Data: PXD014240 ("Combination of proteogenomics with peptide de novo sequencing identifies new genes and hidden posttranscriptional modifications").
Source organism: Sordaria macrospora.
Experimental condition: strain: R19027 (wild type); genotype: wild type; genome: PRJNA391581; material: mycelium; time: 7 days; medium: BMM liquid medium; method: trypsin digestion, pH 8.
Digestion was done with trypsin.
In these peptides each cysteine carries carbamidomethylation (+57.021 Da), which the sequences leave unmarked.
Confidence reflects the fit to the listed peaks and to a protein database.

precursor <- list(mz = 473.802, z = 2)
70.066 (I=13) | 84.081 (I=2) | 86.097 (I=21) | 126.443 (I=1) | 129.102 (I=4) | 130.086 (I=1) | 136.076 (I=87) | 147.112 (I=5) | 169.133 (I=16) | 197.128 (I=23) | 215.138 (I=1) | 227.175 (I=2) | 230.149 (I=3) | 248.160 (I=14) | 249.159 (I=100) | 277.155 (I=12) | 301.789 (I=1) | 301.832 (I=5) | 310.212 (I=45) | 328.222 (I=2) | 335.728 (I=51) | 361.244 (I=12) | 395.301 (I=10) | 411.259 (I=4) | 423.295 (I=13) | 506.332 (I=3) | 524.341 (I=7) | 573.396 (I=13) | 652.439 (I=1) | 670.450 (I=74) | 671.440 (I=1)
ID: YLPVLITK (prob. 0.99)
PTMs: none
Monoisotopic mass: 945.5899 Da
Intensity explained: 96%
Cleavages seen: 5 of 7
Species: Sordaria macrospora
Neutral mass: 945.589 Da
Peak annotations: [(70.07, "immonium P"), (84.08, "immonium K-NH3"), (86.10, "immonium L/I"), (129.10, "y1-H2O"), (130.09, "y1-NH3"), (136.08, "immonium Y"), (147.11, "y1"), (169.13, "int(PV-CO)"), (197.13, "int(PV)"), (215.14, "int(IT)"), (227.18, "int(LI)"), (230.15, "y2-H2O"), (248.16, "y2"), (249.16, "a2"), (277.16, "b2"), (310.21, "int(LPV)"), (328.22, "int(LIT)"), (335.73, "y6++"), (361.24, "y3"), (423.30, "int(LPVL)"), (524.34, "int(PVLIT)"), (573.40, "y5"), (652.44, "y6-H2O"), (670.45, "y6")]